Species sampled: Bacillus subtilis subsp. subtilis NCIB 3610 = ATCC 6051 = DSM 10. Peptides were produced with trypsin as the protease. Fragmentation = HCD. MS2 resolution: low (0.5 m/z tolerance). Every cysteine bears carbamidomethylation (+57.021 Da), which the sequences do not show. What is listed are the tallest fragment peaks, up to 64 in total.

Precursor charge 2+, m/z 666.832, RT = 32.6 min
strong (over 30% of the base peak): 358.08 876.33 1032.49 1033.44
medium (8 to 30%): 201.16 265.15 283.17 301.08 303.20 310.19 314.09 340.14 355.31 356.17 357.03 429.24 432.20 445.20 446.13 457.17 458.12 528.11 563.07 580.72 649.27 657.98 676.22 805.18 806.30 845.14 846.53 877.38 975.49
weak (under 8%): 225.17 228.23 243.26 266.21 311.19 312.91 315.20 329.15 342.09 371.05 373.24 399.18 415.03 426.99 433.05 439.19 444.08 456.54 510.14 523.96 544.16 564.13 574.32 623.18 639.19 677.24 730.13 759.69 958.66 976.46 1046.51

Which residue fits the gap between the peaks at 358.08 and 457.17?
A residue mass of 99.07, that of valine (V), matches the observed gap of 99.09.

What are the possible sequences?
DGKGVAELMEAGR
Estimated probability: 99%

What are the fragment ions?
y3 at 303.20, y4 at 432.20, y5 at 563.07, y6 at 676.22, y7 at 805.18, y8 at 876.33, y9 at 975.49, y10 at 1032.49, y11++ at 580.72, b3 at 301.08, b4 at 358.08, b5 at 457.17, b6 at 528.11, y4-NH3 at 415.03, b3-H2O at 283.17, b4-H2O at 340.14, b5-H2O at 439.19, b6-H2O at 510.14, b7-H2O at 639.19, a5 at 429.24, precursor-H2O++ at 657.98, b5 13C at 458.12, y5 13C at 564.13, y6 13C at 677.24, y7 13C at 806.30, y8 13C at 877.38, y9 13C at 976.46, y10 13C at 1033.44

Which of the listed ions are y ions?
y3, y4, y5, y6, y7, y8, y9, y10 and y11.